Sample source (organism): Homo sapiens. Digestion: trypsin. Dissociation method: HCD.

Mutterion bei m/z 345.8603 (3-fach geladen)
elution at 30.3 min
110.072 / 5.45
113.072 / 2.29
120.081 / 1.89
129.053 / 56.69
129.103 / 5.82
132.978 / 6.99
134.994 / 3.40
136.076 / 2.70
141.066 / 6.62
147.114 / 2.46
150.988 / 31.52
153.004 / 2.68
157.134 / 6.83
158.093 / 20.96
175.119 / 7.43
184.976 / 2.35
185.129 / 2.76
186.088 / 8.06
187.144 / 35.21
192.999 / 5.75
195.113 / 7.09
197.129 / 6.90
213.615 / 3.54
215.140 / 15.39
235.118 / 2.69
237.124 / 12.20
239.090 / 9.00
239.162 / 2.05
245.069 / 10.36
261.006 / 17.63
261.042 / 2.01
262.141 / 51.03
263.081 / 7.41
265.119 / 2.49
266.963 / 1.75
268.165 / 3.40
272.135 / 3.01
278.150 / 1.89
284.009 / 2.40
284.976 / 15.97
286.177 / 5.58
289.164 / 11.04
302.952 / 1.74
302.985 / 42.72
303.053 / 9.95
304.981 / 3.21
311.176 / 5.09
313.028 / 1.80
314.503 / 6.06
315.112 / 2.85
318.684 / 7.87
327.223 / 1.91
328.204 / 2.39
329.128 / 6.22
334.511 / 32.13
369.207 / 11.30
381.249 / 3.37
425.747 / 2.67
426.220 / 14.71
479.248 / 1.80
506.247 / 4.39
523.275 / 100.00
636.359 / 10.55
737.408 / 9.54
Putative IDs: {"NALTLPHNR": "secure, 99%"}
Modified residues: none; Calculated monoisotopic mass: 1034.5621 Da; Precursor error: -2.9 ppm; Explained intensity: 40%; Protein: Lysine-specific demethylase 6A (KDM6A, O15550); Residues: 613-621; Organism: Homo sapiens
Identified fragments:
immonium H	110.072
a2	158.093
y1	175.119
b2	186.088
y3(2+)	213.615
y4(2+)	262.141
ALT-H2O internal	268.165
y2-NH3	272.135
ALT internal	286.177
y2	289.164
y5(2+)	318.684
y6(2+)	369.207
y7(2+)	425.747
y3	426.220
y4-NH3	506.247
y4	523.275
y5	636.359
y6	737.408